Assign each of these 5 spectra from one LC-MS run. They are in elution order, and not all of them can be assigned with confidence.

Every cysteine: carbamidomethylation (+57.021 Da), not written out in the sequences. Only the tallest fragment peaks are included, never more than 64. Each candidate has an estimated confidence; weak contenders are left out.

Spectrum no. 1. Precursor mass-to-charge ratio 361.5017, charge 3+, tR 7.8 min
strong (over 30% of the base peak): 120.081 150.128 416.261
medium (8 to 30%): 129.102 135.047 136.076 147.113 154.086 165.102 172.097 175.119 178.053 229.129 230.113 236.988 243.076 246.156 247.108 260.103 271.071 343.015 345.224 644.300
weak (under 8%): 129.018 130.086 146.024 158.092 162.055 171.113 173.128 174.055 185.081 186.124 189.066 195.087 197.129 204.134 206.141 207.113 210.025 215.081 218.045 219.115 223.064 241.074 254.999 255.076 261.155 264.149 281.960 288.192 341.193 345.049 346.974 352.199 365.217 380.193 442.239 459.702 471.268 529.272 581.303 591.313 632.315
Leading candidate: FQYDSTHGK - good, 90%
Formula: C48H67N13O16
Mass error: +0.4 ppm
Neutral mass: 1081.483 Da
Assigned peaks:
120.081: F immonium
129.102: y_1-H2O
130.086: y_1-NH3
136.076: Y immonium
147.113: y_1
186.124: y_2-H2O
204.134: y_2
341.193: y_3
442.239: y_4
459.702: y_8-NH3++
529.272: y_5
644.300: y_6

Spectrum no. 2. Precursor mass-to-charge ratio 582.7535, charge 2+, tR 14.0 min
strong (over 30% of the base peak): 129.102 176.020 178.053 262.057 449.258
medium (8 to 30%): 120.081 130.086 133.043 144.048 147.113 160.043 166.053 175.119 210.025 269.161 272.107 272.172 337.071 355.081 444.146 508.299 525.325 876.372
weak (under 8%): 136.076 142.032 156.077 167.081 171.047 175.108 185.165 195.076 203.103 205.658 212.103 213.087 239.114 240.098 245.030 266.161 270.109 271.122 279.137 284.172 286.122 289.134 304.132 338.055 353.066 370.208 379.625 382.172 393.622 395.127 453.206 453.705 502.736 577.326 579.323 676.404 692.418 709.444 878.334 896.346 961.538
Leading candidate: CKDDEFTHL - tentative, 60%
Neutral mass: 1163.492 Da
Assigned peaks:
120.081: F immonium
133.043: a_1
269.161: y_2
271.122: b_2-H2O
272.107: b_2-NH3
289.134: b_2
370.208: y_3
502.736: y_8++
876.372: y_7
878.334: b_7-H2O
896.346: b_7

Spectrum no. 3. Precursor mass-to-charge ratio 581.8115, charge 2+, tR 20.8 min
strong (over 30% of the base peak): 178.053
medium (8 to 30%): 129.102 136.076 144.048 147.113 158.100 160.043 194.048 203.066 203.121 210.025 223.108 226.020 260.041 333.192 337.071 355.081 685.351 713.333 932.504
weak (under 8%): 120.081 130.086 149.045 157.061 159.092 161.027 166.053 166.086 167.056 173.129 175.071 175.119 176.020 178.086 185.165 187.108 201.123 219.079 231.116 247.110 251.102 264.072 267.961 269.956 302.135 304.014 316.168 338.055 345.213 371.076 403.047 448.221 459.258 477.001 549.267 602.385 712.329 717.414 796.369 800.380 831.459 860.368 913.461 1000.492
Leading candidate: MVTNDGATILK - good, 90%
Formula: C49H87N13O17S
Mass error: +1.8 ppm
Neutral mass: 1161.608 Da
Assigned peaks:
129.102: y_1-H2O
130.086: y_1-NH3
147.113: y_1
203.121: a_2
231.116: b_2
602.385: y_6
717.414: y_7
831.459: y_8
932.504: y_9

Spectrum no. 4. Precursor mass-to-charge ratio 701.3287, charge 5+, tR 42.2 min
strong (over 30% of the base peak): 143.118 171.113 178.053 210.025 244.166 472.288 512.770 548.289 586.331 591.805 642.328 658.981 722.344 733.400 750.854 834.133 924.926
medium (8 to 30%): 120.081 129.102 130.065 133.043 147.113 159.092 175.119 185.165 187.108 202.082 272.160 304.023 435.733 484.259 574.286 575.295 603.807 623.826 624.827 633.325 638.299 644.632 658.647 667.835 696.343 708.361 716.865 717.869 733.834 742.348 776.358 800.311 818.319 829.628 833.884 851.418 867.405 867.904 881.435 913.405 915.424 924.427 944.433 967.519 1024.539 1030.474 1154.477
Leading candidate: GLTEGLHGFHVHEFGDN(-nh3)TAGCTSAGPHFNPLSR - tentative, 55%
Neutral mass: 3501.607 Da
Assigned peaks:
120.081: F immonium
133.043: C(cam) immonium
143.118: a_2
171.113: b_2
175.119: y_1
244.166: a_3
272.160: b_3
435.733: y_7++
472.288: y_4
484.259: y_8++
512.770: y_9++
548.289: y_10++
586.331: y_5
591.805: y_11++
633.325: y_12-H2O++
642.328: y_12++
644.632: b_18+++
722.344: y_13++
733.400: y_6
742.348: y_14-NH3++
750.854: y_14++
867.405: b_16++
867.904: b_16++ isotope
913.405: y_25+++
967.519: y_8
1024.539: y_9
1030.474: b_20++

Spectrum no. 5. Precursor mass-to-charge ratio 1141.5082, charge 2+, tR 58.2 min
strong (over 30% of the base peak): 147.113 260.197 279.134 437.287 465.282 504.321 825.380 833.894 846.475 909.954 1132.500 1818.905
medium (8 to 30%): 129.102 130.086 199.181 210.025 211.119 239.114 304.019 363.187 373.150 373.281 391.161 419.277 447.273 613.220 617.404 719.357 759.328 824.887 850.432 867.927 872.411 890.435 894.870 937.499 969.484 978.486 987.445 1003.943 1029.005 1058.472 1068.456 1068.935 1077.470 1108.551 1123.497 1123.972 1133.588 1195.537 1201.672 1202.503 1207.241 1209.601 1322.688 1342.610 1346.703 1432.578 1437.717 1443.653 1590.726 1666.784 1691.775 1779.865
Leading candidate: EFNAETFTFHADICTLSEK + a sodium ion in place of a proton (+21.982 Da) (site open) - good, 90%
Neutral mass: 2281.002 Da
Assigned peaks:
129.102: y_1-H2O
130.086: y_1-NH3
147.113: y_1
363.187: y_3
373.150: b_3-H2O
391.161: b_3
850.432: y_7
894.870: b_15-H2O++
987.445: y_8
1003.943: b_17++
1058.472: y_9
1068.456: b_18++
1132.500: precursor-H2O++
1195.537: y_10
1342.610: y_11
1432.578: b_12
1443.653: y_12
1590.726: y_13
1691.775: y_14

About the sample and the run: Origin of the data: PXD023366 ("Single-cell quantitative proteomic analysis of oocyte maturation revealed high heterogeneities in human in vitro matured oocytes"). The origin of the sample is Homo sapiens. Recorded for this sample: material: oocyte (single cell); time: germinal vesicle stage; treatment: none (immature). Protein cleavage by trypsin. Acquisition details: instrument Q Exactive HF, fragmentation HCD.